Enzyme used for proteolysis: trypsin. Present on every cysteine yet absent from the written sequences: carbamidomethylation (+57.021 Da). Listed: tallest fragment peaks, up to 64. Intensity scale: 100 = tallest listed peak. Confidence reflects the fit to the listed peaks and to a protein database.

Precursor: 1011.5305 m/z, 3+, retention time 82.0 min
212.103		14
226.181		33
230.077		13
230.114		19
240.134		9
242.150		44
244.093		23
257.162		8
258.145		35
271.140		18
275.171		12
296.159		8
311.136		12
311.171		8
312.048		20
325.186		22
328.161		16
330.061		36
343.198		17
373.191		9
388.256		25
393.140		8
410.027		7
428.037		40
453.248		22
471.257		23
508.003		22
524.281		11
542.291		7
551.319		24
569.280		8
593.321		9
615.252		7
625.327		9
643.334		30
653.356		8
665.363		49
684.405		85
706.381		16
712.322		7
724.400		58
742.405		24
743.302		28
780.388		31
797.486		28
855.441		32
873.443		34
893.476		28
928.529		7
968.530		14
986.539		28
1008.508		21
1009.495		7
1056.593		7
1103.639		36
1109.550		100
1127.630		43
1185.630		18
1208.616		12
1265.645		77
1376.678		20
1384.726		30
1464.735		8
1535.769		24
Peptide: AGTLQATVMLQAQAIAAQGVTDLDNYLQK
P(correct): 0.99
Modifications: none | Molecular formula: C131H218N36O44S | Monoisotopic mass: 3031.5648 Da | Share of listed intensity explained: 64% | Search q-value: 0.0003 | Order taken from the database: A1-T3, T7-V8, Q11-A12, Q13-A14, A17-Q18, Q28-K29
Identified fragments:
212.103,b3-H2O
230.077,internal-DN
230.114,b3
242.150,internal-LQ
257.162,y2-H2O
258.145,y2-NH3
271.140,internal-AQA
275.171,y2
325.186,b4-H2O
328.161,internal-QAQ
343.198,b4
373.191,internal-MLQ
388.256,y3
393.140,internal-DNY
453.248,b5-H2O
471.257,b5
524.281,b6-H2O
542.291,b6
551.319,y4
625.327,b7-H2O
665.363,y5
724.400,b8-H2O
742.405,b8
780.388,y6
855.441,b9-H2O
873.443,b9
893.476,y7
968.530,b10-H2O
986.539,b10
1008.508,y8
1109.550,y9
1185.630,b12
1208.616,y10
1265.645,y11
1376.678,y12-NH3
1384.726,b14
1464.735,y13
1535.769,y14